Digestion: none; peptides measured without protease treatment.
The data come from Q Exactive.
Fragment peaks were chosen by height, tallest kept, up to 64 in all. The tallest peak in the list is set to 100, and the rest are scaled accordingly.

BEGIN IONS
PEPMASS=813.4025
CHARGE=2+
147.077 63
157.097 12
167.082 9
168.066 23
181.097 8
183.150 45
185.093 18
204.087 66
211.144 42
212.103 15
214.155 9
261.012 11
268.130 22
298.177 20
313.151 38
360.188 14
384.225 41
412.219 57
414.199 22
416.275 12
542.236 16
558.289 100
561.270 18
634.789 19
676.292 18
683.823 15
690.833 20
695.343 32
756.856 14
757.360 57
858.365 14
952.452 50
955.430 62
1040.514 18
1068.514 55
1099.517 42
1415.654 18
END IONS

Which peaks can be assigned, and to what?
147.077 is y1 | 157.097 is internal PS-CO | 167.082 is internal PS-H2O | 183.150 is a2 | 185.093 is internal PS | 211.144 is b2 | 298.177 is b3 | 313.151 is internal PTN | 360.188 is y3 | 412.219 is internal PTNV | 414.199 is internal PSTQ | 558.289 is y5 | 561.270 is internal PSTQF | 676.292 is internal PSTQFD | 690.833 is b13²⁺ | 695.343 is y6 | 756.856 is y14²⁺ | 952.452 is y9 | 1040.514 is a10 | 1068.514 is b10 | 1099.517 is y10 | 1415.654 is y13

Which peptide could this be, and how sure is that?
IPSTQFDAAHPTNVQ
Certainty: 99%
Alternatives: none in contention

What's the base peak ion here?
m/z 558.289 is y5: the last 5 residues (PTNVQ), charge 1+.

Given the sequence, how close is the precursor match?
Since the calculated m/z is 813.3995, the error works out to +3.6 ppm.